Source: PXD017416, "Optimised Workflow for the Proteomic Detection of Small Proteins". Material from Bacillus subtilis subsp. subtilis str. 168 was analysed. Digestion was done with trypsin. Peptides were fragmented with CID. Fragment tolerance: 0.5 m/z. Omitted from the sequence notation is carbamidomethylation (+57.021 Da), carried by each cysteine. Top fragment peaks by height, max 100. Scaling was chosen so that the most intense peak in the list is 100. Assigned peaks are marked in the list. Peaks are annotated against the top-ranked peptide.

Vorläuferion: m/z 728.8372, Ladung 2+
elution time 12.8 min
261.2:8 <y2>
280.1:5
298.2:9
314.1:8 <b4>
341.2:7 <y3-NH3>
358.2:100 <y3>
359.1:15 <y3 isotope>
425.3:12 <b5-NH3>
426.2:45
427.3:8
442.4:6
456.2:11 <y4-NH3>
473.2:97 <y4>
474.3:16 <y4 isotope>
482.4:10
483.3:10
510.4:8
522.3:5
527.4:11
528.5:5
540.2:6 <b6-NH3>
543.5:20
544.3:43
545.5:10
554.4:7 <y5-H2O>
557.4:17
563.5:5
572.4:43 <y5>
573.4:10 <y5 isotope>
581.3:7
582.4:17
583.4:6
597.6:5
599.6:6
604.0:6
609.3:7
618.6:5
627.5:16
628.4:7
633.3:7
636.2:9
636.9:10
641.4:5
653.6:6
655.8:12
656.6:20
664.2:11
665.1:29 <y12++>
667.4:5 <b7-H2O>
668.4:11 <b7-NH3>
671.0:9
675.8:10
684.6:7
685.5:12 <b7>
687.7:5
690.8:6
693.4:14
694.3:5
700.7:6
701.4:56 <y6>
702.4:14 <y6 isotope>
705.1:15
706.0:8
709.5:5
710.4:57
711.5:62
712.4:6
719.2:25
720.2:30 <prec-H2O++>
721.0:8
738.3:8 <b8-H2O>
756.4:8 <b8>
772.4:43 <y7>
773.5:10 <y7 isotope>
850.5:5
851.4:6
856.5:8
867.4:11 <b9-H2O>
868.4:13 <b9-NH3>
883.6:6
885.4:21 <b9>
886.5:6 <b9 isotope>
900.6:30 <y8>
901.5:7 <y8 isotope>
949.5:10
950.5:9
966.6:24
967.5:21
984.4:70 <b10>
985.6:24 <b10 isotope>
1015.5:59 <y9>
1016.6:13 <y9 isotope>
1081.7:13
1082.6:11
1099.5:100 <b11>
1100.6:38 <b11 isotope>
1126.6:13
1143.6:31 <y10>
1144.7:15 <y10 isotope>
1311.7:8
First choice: GAGQQDQAEVDPNK
Estimated confidence: 99%
Alternative assignments: none close
Calculated mass: 1455.6590 Da
Explained intensity: 57%
Backbone bonds with an ion: 10 of 13
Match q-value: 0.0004
Source protein: Dihydrolipoyllysine-residue acetyltransferase component of pyruvate dehydrogenase complex (pdhC, P21883)
Location: 125-138
Organism: Bacillus subtilis
Residues the ladder does not order: G1-A2, G3-Q4, N13-K14